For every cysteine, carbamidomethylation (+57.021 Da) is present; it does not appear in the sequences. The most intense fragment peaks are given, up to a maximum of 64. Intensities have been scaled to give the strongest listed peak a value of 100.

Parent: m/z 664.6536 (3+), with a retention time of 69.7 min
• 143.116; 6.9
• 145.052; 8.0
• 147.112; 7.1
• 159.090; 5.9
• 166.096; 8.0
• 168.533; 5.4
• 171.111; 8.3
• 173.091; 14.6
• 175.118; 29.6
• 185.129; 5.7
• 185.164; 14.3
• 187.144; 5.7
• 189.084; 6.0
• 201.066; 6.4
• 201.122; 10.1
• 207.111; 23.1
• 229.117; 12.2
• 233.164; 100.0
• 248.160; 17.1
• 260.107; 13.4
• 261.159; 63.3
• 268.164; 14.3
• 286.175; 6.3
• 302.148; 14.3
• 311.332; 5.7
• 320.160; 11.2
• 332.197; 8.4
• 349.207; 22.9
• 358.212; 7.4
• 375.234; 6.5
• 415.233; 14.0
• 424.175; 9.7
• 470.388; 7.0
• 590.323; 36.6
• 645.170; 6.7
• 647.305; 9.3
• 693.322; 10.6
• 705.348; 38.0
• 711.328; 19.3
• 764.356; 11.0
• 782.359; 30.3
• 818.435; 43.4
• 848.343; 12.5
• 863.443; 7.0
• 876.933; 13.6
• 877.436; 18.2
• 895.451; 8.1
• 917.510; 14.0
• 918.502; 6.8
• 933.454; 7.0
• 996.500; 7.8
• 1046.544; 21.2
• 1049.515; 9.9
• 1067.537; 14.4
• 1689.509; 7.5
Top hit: VCVAGCEAVEVIDSQTVR
Confidence: 0.90
Modifications: only the fixed ones; Elemental formula: C81H138N24O30S2; Calculated mass: 1990.9452 Da; Mass error: -3.1 ppm; Bonds covered: 8 of 17; From protein: Pyruvate, phosphate dikinase (ppdK, A0A0K2GF53); Location: 470-487; Observed mass: 1990.939 Da
Fragment assignments:
y7	818.44
y6	705.35
y5	590.32
y1	175.12
y9	1046.54
y8	917.51
b2	260.11
y3-NH3	358.21
y3	375.23

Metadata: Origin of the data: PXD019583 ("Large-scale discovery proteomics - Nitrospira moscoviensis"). The biological source of the sample is Nitrospira moscoviensis. Sample details: run type: fraction series; strain: M-1; genome: NZ_CP011801.1; material: cells; medium: NOB mineral salts medium with nitrite; setting: membrane bioreactor, steady state; extract: soluble protein fraction, high pH reversed-phase fractionated; fraction: high pH fraction 8. Proteins were proteolysed with trypsin. Instrument: Q Exactive.